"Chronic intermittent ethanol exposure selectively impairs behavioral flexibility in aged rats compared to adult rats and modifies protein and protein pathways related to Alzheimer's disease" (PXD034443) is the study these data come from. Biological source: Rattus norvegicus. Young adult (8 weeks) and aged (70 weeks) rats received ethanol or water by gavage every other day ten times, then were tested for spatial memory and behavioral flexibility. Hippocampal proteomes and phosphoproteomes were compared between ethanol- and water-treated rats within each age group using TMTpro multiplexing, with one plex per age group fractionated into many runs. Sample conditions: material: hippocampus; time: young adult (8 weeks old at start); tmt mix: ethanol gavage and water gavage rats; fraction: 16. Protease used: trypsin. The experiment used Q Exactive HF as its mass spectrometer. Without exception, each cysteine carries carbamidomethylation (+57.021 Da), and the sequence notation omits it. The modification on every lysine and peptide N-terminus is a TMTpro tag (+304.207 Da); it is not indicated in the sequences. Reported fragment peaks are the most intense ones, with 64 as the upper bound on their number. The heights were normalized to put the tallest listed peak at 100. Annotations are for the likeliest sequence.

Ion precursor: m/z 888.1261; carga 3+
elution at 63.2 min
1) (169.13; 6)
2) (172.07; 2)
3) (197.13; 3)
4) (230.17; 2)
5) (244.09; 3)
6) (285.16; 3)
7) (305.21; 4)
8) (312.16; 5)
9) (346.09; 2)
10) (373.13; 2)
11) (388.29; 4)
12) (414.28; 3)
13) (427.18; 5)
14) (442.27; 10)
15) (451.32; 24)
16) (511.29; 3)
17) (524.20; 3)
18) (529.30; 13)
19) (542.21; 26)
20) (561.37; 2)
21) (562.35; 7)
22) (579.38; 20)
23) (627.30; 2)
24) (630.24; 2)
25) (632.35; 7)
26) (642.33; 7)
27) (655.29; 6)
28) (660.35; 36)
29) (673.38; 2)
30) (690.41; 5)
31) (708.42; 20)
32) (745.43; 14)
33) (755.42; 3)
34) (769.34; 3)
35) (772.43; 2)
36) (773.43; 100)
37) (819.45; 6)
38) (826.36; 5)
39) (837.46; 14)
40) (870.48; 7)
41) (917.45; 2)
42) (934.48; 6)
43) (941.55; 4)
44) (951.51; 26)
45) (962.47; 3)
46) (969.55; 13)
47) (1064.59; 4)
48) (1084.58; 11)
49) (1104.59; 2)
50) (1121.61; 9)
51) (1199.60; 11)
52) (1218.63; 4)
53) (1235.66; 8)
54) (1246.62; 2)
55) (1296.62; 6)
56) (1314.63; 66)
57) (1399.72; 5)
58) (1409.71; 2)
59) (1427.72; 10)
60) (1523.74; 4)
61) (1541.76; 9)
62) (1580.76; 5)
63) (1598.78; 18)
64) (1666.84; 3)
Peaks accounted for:
169.13: internal PV-CO
172.07: internal NG
197.13: internal PV
244.09: internal NE
285.16: internal ING
305.21: whole tag
312.16: internal PVD
346.09: internal DDD
373.13: internal NEE
414.28: a1
427.18: internal PVDD
442.27: b1
451.32: y1
511.29: b2-H2O
529.30: b2
542.21: internal PVDDD
561.37: y2-H2O
562.35: y2-NH3
579.38: y2
632.35: a3
642.33: b3-H2O
655.29: internal PVDDDI
660.35: b3
690.41: y3-H2O
708.42: y3
745.43: a4
755.42: b4-H2O
773.43: b4
819.45: y4-H2O
837.46: y4
870.48: b5
934.48: y5-NH3
941.55: a6
951.51: y5
969.55: b6
1064.59: y6
1084.58: b7
1104.59: y7-NH3
1121.61: y7
1199.60: b8
1218.63: y8-NH3
1235.66: y8
1296.62: b9-H2O
1314.63: b9
1399.72: a10
1409.71: b10-H2O
1427.72: b10
1523.74: b11-H2O
1541.76: b11
1580.76: b12-H2O
1598.78: b12
Candidates:
* HSMLPVDDDINGLNEEQK (confidence 0.99)
Bond coverage: 17 of 17 | Protein: Isovaleryl-CoA dehydrogenase, mitochondrial (Ivd, P12007) | Location: 31-48 | Measured neutral mass: 2661.356 Da